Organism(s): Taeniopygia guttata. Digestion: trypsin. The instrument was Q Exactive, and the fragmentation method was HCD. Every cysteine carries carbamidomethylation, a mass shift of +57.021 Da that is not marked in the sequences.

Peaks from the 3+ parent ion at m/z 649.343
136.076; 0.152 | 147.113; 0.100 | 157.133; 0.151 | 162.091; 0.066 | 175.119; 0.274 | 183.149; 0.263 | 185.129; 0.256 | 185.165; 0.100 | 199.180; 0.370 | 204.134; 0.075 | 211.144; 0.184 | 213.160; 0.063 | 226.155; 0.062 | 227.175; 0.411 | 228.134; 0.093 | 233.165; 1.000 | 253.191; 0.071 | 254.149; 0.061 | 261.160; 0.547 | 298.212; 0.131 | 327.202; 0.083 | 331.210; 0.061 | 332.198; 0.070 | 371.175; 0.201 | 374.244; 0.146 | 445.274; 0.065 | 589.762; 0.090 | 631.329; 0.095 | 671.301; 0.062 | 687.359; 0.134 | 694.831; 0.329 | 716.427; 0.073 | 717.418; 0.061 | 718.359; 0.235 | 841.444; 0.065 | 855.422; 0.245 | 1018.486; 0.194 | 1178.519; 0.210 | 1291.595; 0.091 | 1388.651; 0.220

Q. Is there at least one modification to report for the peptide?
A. No reportable modification.

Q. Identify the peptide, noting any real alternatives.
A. FLLALPLCYHSWNGVR, probability 99%

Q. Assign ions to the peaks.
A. y1 at 175.119 | y3 at 331.210 | y5 at 631.329 | y6 at 718.359 | y7 at 855.422 | y8 at 1018.486 | y9 at 1178.519 | y9²⁺ at 589.762 | y10 at 1291.595 | y11 at 1388.651 | y11²⁺ at 694.831 | b2 at 261.160 | b3 at 374.244 | a2 at 233.165 | internal LA-CO at 157.133 | internal LP-CO at 183.149 | internal LA at 185.129 | internal LL-CO at 199.180 | internal LP at 211.144 | internal LL at 227.175 | internal LLA at 298.212 | internal PLC at 371.175 | internal PLCYH at 671.301 | immonium Y at 136.076

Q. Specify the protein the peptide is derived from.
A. Succinate dehydrogenase cytochrome b560 subunit, mitochondrial (SDHC, A0A674HU85), residues 539 to 554.